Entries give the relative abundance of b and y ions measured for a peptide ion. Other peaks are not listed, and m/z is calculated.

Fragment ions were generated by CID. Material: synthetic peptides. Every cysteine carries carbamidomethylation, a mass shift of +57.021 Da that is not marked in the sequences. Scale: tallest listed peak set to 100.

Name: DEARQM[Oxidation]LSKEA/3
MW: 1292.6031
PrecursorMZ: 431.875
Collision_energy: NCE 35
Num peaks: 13
236.611 2 b4++
245.077 24 b2+
300.640 1 b5++
316.114 2 b3+
347.193 3 y3+
374.158 7 b6++
411.705 4 y7++
472.215 2 b4+
489.755 16 y8++
525.274 100 y9++
547.309 7 y5+
589.795 1 y10++
602.785 5 b10++

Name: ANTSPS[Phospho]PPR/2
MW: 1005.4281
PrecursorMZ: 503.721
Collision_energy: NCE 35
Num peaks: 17
175.119 8 y1+
186.087 13 b2+
272.172 4 y2+
287.135 13 b3+
317.141 9 y5++
360.657 2 y6++
369.224 17 y3+
374.167 21 b4+
411.181 5 y7++
468.203 8 y8++
471.220 29 b5+
536.223 6 y4+
633.276 100 y5+
638.218 3 b6+
720.308 26 y6+
821.355 23 y7+
832.324 2 b8+

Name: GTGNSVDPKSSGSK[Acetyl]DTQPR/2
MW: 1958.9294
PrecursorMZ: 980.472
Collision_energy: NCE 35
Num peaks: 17
501.278 9 y4+
516.241 2 b6+
616.305 2 y5+
631.268 14 b7+
665.341 8 y12++
722.855 1 y13++
786.410 1 y6+
872.927 1 y16++
873.442 2 y7+
901.437 2 y17++
930.464 5 y8+
943.448 1 b10+
1017.496 4 y9+
1104.528 6 y10+
1329.676 100 y12+
1444.703 5 y13+
1459.666 9 b15+

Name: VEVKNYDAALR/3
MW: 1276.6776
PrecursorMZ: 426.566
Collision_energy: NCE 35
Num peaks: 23
175.119 4 y1+
215.642 4 y4++
229.118 36 b2+
273.156 8 y5++
285.666 6 b5++
288.203 16 y2+
328.187 9 b3+
354.687 9 y6++
359.240 32 y3+
367.198 13 b6++
411.709 4 y7++
430.277 3 y4+
460.230 14 b8++
475.756 19 y8++
495.748 7 b9++
525.291 100 y9++
545.304 19 y5+
552.290 2 b10++
570.325 6 b5+
589.812 6 y10++
708.367 5 y6+
733.388 4 b6+
848.415 2 b7+

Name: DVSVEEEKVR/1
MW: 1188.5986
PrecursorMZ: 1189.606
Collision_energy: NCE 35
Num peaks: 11
402.282 6 y3+
531.325 10 y4+
659.288 2 b6+
660.367 17 y5+
788.331 2 b7+
789.410 2 y6+
888.479 3 y7+
916.426 3 b8+
975.511 7 y8+
1015.494 21 b9+
1074.579 100 y9+

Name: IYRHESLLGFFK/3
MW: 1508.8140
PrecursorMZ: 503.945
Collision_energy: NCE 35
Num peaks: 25
147.113 1 y1+
249.639 5 y4++
277.155 2 b2+
285.661 6 b4++
294.181 7 y2+
306.181 2 y5++
350.182 17 b5++
393.698 24 b6++
433.256 3 b3+
441.250 16 y3+
450.240 34 b7++
498.271 100 y4+
535.293 15 b9++
539.290 2 y9++
570.315 17 b4+
608.827 18 b10++
611.355 35 y5+
617.341 20 y10++
682.362 12 b11++
699.357 45 b5+
724.439 14 y6+
786.389 5 b6+
811.471 15 y7+
899.473 6 b7+
940.514 3 y8+

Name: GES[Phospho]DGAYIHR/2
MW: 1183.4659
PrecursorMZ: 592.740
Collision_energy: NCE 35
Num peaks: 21
175.119 24 y1+
187.071 14 b2+
312.178 85 y2+
330.185 16 y5++
354.070 16 b3+
358.696 20 y6++
416.209 41 y7++
425.262 83 y3+
469.097 28 b4+
499.708 97 y8++
526.118 75 b5+
564.229 8 y9++
588.325 38 y4+
597.155 1 b6+
659.362 17 y5+
716.384 93 y6+
760.219 7 b7+
831.411 100 y7+
873.303 6 b8+
998.409 8 y8+
1010.362 28 b9+

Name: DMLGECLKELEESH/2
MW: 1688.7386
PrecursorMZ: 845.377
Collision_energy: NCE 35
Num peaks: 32
243.109 11 y2+
360.159 8 b3+
372.151 24 y3+
417.180 5 b4+
501.194 18 y4+
538.741 8 b9++
546.223 16 b5+
572.769 18 y9++
595.283 5 b10++
614.278 37 y5+
637.290 13 y10++
659.805 13 b11++
665.801 68 y11++
706.253 21 b6+
722.343 89 y12++
724.326 8 b12++
743.321 63 y6+
767.842 37 b13++
787.863 100 y13++
819.338 79 b7+
871.416 50 y7+
947.432 18 b8+
984.500 34 y8+
1076.475 47 b9+
1144.530 47 y9+
1189.559 39 b10+
1273.573 13 y10+
1318.602 29 b11+
1330.594 39 y11+
1443.678 5 y12+
1447.644 34 b12+
1534.676 61 b13+

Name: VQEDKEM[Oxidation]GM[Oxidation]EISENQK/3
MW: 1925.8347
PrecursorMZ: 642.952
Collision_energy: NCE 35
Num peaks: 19
228.134 7 b2+
357.177 2 b3+
389.214 2 y3+
518.257 3 y4+
540.720 2 b9++
600.299 2 b5+
605.289 27 y5+
661.784 6 b11++
705.300 1 b12++
718.373 6 y6+
728.326 4 y12++
729.341 2 b6+
769.821 1 b13++
785.840 13 y13++
847.416 6 y7+
850.361 100 y14++
876.377 2 b7+
890.872 2 b15++
914.390 4 y15++

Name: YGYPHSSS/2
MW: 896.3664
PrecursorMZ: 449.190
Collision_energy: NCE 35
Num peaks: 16
193.082 10 y2+
221.092 31 b2+
280.114 2 y3+
339.148 34 y6++
353.153 2 b6++
367.659 2 y7++
384.155 31 b3+
396.669 10 b7++
417.173 15 y4+
481.208 2 b4+
514.226 100 y5+
618.267 11 b5+
677.289 52 y6+
705.299 4 b6+
734.310 42 y7+
792.331 5 b7+

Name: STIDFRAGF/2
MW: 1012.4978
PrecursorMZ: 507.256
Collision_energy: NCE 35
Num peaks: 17
166.086 7 y1+
189.087 25 b2+
223.108 5 y2+
294.145 8 y3+
302.171 4 b3+
413.216 77 y7++
417.198 23 b4+
424.717 3 b8++
450.246 16 y4+
463.740 8 y8++
564.266 4 b5+
597.314 44 y5+
712.341 100 y6+
720.367 15 b6+
791.405 8 b7+
825.425 76 y7+
848.426 9 b8+

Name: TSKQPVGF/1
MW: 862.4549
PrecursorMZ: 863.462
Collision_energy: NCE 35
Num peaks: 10
317.182 9 b3+
322.176 3 y3+
419.229 45 y4+
445.241 100 b4+
542.293 2 b5+
547.287 25 y5+
641.362 29 b6+
675.382 22 y6+
698.383 23 b7+
762.414 3 y7+

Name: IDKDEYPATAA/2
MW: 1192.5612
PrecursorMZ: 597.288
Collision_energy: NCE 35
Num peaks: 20
229.118 2 b2+
262.140 4 y3+
333.177 2 y4+
357.213 2 b3+
430.230 75 y5+
431.203 14 b7++
466.722 1 b8++
472.240 3 b4+
517.245 19 b9++
540.746 1 y10++
552.764 35 b10++
601.283 2 b5+
722.336 1 y7+
764.346 100 b6+
837.362 3 y8+
861.399 4 b7+
932.436 14 b8+
965.457 7 y9+
1033.484 24 b9+
1080.484 2 y10+